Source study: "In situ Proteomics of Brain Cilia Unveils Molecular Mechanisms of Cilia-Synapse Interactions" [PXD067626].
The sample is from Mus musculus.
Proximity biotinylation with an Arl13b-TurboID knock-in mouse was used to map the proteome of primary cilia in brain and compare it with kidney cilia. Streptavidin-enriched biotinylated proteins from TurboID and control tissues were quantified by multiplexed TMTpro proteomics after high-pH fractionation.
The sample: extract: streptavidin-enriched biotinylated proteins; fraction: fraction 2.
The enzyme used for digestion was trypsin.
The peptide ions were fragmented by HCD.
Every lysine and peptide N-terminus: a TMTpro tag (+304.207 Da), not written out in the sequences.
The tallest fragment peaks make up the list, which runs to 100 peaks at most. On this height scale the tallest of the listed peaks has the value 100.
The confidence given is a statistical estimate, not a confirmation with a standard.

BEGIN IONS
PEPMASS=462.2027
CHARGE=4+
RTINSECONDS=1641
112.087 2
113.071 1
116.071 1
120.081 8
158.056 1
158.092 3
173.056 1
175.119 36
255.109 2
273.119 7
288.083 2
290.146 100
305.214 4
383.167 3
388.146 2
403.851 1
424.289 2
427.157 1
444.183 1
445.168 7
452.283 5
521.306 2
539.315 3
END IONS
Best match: FSSQEAASSFGDDR, carrying a calcium ion in place of two protons (+37.947 Da) at an undetermined site (possible, 40%)
Observed mass: 1844.782 Da
Explained peaks: y1 at 175.119 | y2 at 290.146 | b1 at 452.283 | b2 at 539.315 | y1-NH3 at 158.092 | y2-NH3 at 273.119 | y3-NH3 at 388.146 | y4-H2O at 444.183 | y4-NH3 at 445.168 | y7-H2O^2+ at 383.167 | b2-H2O at 521.306 | a1 at 424.289 | int GD at 173.056 | int GDD at 288.083 | immonium R-NH3 at 112.087 | immonium F at 120.081 | whole tag at 305.214